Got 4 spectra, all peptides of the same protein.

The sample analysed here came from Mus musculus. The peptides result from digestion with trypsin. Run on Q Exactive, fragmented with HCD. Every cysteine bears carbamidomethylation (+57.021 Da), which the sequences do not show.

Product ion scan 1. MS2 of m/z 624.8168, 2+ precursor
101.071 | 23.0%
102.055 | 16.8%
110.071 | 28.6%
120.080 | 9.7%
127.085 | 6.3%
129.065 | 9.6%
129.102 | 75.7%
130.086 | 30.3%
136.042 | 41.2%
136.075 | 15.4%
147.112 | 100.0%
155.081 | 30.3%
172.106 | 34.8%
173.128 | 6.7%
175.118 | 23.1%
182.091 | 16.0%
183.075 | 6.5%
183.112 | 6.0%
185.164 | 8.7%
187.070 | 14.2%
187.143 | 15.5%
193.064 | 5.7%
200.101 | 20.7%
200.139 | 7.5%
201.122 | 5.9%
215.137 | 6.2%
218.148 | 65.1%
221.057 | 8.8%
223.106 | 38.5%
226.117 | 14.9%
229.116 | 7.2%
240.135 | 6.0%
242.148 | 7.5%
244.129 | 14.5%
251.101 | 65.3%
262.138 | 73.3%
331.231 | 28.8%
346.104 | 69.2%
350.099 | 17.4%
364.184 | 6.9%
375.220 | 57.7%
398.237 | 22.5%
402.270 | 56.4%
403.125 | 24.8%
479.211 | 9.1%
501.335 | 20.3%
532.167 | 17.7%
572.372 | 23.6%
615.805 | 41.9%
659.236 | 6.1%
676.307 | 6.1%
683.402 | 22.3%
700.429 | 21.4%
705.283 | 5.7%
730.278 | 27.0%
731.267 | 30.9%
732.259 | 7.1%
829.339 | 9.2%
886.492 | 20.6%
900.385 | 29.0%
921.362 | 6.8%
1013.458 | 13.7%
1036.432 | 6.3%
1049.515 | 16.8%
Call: QAM(diox)GEQAVALAK
Assignment confidence: 0.90
Competing matches: none close
Fragment annotation:
  101.07 a1+
  102.06 imm(E)
  129.10 y1-H2O+
  130.09 y1-NH3+
  147.11 y1+
  172.11 a2+
  182.09 b2-H2O+
  183.08 b2-NH3+
  187.07 GE internal
  193.06 M(diox)G-CO internal
  200.10 b2+
  200.14 y2-H2O+
  201.12 y2-NH3+
  218.15 y2+
  221.06 M(diox)G internal
  242.15 AVA internal
  331.23 y3+
  346.10 b3-NH3+
  350.10 M(diox)GE internal
  402.27 y4+
  403.13 b4-NH3+
  501.34 y5+
  532.17 b5-NH3+
  572.37 y6+
  615.81 precursor-H2O++
  659.24 b6-H2O+
  683.40 y7-NH3+
  700.43 y7+
  730.28 b7-H2O+
  731.27 b7-NH3+
  829.34 b8-H2O+
  886.49 y9+
  900.39 b9-H2O+
  1013.46 b10-H2O+
  1049.52 y10+

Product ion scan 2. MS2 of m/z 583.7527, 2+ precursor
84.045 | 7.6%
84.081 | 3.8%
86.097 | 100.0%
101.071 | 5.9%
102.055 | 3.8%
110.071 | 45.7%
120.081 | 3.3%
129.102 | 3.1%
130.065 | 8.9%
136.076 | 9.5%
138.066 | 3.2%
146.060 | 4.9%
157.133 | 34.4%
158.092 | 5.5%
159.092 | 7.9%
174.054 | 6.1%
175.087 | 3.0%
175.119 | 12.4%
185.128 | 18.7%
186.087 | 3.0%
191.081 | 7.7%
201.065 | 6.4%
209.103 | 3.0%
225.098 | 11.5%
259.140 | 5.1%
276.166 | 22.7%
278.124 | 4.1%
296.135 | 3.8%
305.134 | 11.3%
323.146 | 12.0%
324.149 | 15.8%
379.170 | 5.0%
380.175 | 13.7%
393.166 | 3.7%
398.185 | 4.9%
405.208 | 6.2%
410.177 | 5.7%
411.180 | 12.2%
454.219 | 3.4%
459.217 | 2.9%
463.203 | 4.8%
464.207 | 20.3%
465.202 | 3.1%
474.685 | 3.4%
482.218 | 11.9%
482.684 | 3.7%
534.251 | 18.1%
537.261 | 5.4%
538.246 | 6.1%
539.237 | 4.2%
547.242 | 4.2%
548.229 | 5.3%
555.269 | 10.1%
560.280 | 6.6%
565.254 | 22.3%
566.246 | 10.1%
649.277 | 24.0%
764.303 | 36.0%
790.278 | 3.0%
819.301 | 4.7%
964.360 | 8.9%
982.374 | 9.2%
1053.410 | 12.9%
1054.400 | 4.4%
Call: IAW(diox)DDEETR
Assignment confidence: 0.90
Competing matches: none close
Fragment annotation:
  84.05 imm(E-H2O)
  86.10 imm(L/I)
  102.06 imm(E)
  157.13 a2+
  158.09 y1-NH3+
  159.09 imm(W)
  175.12 y1+
  185.13 b2+
  259.14 y2-NH3+
  276.17 y2+
  405.21 y3+
  482.68 y7-H2O++
  534.25 y4+
  649.28 y5+
  764.30 y6+
  964.36 y7-H2O+
  982.37 y7+
  1053.41 y8+

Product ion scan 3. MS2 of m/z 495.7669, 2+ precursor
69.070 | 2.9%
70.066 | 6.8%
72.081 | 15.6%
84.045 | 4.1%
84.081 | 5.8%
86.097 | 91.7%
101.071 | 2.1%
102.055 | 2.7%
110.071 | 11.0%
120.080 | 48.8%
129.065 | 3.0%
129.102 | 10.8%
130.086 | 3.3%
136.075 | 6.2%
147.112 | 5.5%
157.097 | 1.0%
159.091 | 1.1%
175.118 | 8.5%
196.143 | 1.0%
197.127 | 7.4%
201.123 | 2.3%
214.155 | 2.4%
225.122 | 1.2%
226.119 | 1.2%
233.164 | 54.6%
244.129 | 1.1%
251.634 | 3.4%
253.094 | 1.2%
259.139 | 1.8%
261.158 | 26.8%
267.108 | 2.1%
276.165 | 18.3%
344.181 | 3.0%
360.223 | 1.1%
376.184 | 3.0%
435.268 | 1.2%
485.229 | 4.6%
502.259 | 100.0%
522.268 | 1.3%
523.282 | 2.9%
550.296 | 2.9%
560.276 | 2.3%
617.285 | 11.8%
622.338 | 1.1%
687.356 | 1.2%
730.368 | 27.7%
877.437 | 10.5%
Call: IFLDPETR
Assignment confidence: 0.99
Competing matches: none close
Fragment annotation:
  70.07 imm(P)
  84.05 imm(E-H2O)
  86.10 imm(L/I)
  102.06 imm(E)
  120.08 imm(F)
  175.12 y1+
  233.16 a2+
  251.63 y4++
  259.14 y2-NH3+
  261.16 b2+
  276.17 y2+
  376.18 FLD internal
  485.23 y4-NH3+
  502.26 y4+
  617.29 y5+
  730.37 y6+
  877.44 y7+

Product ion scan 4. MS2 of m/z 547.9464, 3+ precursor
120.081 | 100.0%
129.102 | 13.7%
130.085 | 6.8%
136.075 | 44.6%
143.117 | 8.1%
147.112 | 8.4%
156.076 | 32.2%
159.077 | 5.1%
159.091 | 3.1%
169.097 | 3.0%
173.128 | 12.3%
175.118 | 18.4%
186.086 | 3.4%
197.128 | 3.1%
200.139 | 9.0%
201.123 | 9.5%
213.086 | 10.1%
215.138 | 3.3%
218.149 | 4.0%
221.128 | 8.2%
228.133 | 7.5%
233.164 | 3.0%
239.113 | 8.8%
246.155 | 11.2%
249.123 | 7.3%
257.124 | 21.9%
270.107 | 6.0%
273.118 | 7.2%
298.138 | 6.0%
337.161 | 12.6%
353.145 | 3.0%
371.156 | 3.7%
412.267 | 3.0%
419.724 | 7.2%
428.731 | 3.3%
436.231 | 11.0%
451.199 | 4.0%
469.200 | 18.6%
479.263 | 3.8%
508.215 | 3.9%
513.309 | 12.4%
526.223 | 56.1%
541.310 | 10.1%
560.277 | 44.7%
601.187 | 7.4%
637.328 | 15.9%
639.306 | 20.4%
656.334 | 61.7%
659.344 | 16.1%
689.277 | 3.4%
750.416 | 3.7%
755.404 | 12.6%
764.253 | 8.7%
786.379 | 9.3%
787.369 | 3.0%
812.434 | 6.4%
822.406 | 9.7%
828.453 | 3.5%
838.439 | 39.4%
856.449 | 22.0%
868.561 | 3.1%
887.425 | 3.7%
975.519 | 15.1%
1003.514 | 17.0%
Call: RLAAEDVTFIGPDTH
Assignment confidence: 0.99
Competing matches: none close
Fragment annotation:
  120.08 imm(F)
  156.08 y1+
  173.13 VT-CO internal
  201.12 VT internal
  213.09 PD internal
  221.13 TF-CO internal
  239.11 y2-H2O+
  249.12 TF internal
  257.12 y2+
  270.11 GPD internal
  371.16 GPDT internal
  412.27 b4+
  419.72 b8-H2O++
  428.73 b8++
  451.20 y4-H2O+
  469.20 y4+
  508.22 y5-H2O+
  513.31 a5+
  526.22 y5+
  541.31 b5+
  639.31 y6+
  656.33 b6+
  755.40 b7+
  786.38 y7+
  828.45 a8+
  838.44 b8-H2O+
  856.45 b8+
  887.43 y8+
  975.52 a9+
  1003.51 b9+

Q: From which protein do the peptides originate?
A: Propionyl-CoA carboxylase alpha chain, mitochondrial (Pcca, Q91ZA3).

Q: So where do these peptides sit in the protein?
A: RLAAEDVTFIGPDTH (151-165), IAWDDEETR (227-235), IFLDPETR (302-309), QAMGEQAVALAK (310-321).

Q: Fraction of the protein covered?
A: The protein has 724 residues and they cover 44 of them (6%).